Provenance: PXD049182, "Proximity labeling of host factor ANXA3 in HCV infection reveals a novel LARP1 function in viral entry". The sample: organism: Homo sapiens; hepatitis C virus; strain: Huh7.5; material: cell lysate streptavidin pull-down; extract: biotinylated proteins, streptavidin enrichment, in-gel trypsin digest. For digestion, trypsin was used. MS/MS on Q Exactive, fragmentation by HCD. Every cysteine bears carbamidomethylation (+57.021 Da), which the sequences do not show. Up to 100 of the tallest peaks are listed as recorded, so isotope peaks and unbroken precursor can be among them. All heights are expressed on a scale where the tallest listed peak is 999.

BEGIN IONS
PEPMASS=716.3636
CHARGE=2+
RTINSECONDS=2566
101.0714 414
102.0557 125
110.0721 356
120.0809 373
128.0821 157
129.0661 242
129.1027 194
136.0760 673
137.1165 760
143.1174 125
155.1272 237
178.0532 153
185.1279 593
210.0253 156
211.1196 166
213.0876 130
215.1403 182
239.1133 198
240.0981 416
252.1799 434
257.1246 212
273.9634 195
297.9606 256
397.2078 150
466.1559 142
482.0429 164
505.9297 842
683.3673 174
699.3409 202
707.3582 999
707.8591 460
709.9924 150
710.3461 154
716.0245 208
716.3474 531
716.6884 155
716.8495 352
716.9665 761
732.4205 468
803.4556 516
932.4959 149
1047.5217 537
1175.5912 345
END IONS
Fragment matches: 185.1279 y1 +R(+10); 732.4205 y6; 803.4556 y7 +A; 932.4959 y8 +E; 1047.5217 y9 +D; 1175.5912 y10 +Q; 257.1246 b2 +QQ; 239.1133 b2-H2O; 240.0981 b2-NH3; 101.0714 a1; 716.3474 precursor^2; 136.0760 imm. Y; 716.8495 precursor^2 M+1
Call: QQQDEAYLASLR(+10) - secure, 99%
Mods: a heavy SILAC label on R12 | Chemical formula: C54[13C]6H96N14[15N]4O22 | Calculated monoisotopic mass: 1430.7029 Da | Error: +6.8 ppm | Matched intensity: 38% | Bonds covered: 6 of 11 | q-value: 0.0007 | Observed mass: 1430.713 Da | Residues the ladder does not order: Y7-L11